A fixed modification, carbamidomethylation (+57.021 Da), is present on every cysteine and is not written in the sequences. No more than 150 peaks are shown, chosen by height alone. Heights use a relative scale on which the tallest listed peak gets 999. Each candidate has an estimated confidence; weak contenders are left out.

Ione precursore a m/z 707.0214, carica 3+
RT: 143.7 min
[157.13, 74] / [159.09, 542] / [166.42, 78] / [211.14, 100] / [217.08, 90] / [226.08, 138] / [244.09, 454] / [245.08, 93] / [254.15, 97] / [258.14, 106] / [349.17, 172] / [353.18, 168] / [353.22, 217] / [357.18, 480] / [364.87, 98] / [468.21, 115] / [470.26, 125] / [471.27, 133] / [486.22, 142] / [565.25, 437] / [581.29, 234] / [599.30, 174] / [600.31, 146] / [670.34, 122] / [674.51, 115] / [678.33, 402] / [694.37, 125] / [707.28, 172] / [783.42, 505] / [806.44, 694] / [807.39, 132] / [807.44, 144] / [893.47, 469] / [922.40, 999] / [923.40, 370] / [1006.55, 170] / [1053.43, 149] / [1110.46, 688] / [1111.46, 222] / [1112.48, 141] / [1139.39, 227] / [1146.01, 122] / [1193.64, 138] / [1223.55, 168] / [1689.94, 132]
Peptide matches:
- ELQDIIAILGMDELSESDK	secure
PTMs: none; Monoisotopic mass: 2118.0402 Da; Intensity explained: 58%; Bond coverage: 10 of 18; Organism: Bdellovibrio bacteriovorus
Fragment matches: 217.08 is int(SE); 244.09 is int(QD); 245.08 is int(DE); 349.17 is y3; 353.18 is b3-18; 357.18 is int(LQD); 468.21 is b4-18; 470.26 is int(LQDI); 486.22 is b4; 565.25 is y5; 581.29 is b5-18; 599.30 is b5; 678.33 is y6; 694.37 is b6-18; 783.42 is b7; 922.40 is y8; 923.40 is y8 M+1; 1053.43 is y9; 1110.46 is y10; 1111.46 is y10 M+1; 1223.55 is y11

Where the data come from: Experimental condition: organism: Bdellovibrio bacteriovorus; material: cells; extract: whole cell extract; method: Q Exactive, HCD, 120 min gradient. Proteolysis was carried out with trypsin. The method of fragmentation was HCD.